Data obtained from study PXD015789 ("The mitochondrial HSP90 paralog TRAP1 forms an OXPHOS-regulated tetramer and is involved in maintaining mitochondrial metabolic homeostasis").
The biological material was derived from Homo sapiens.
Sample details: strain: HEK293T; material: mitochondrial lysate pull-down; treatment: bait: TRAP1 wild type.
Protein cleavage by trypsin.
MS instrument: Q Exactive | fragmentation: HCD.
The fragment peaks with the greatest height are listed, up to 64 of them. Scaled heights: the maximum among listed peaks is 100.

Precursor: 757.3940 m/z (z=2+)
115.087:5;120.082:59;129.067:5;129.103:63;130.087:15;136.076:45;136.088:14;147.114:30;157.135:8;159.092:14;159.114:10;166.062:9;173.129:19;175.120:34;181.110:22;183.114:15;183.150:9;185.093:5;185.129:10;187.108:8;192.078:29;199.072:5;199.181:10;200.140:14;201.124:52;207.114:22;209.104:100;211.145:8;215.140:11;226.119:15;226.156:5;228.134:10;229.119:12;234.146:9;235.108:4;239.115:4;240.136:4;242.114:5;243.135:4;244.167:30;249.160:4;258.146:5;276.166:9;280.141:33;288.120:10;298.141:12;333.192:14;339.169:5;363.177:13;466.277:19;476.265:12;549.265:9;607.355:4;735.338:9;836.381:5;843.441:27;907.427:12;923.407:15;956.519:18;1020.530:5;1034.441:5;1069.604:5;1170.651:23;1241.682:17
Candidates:
1. AHATLLGLANM[Oxidation]ETR [0.90]
Mods: oxidation on M11
Formula: C63H108N20O21S
Calculated monoisotopic mass: 1512.7719 Da
Mass error: +1.0 ppm
Backbone bonds with an ion: 6 of 13
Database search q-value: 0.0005
Protein: Nuclear pore complex protein Nup133 (NUP133, Q8WUM0)
Organism: Homo sapiens
Measured neutral mass: 1512.773 Da
Order taken from the database: A1-H2, T4-L5, G7-E12
Annotated peaks: b2 209.104 | y1 175.120 | b3 280.141 | y11-CH4SO 1170.651 | a2 181.110 | y9-CH4SO 956.519 | y12-CH4SO 1241.682 | b4-H2O 363.177 | y8 907.427 | b5-H2O 476.265 | y2 276.166 | y9 1020.530 | y10-CH4SO 1069.604 | b6 607.355